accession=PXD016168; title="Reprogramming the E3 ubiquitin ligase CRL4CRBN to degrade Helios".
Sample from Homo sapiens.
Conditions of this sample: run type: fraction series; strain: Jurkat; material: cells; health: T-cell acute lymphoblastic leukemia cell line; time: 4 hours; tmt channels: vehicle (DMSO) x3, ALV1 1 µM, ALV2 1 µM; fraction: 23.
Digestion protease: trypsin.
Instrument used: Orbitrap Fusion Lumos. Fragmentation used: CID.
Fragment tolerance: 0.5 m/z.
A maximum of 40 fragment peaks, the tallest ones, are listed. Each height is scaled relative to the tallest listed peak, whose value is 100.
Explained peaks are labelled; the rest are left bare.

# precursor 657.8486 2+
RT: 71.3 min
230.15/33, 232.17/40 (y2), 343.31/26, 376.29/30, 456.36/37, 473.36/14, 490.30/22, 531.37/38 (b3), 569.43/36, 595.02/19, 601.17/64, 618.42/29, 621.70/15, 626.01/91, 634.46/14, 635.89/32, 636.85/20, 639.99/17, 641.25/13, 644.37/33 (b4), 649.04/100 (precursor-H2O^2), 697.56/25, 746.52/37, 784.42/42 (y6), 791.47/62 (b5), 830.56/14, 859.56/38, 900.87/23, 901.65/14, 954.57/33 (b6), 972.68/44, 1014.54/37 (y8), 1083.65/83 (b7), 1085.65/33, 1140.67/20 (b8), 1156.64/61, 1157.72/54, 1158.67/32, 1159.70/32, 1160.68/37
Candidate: [TMT6plex]-ATELFYEGR - very high, 99%
Modifications: a TMT 6/10/11-plex tag on the N-terminus; Chemical formula: C57[13C]4H92N13[15N]O18; Error: +0.6 ppm; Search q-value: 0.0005; Source protein: Bifunctional peptidase and arginyl-hydroxylase JMJD5 (KDM8, Q8N371); Taxon: Homo sapiens; Precursor neutral mass: 1313.683 Da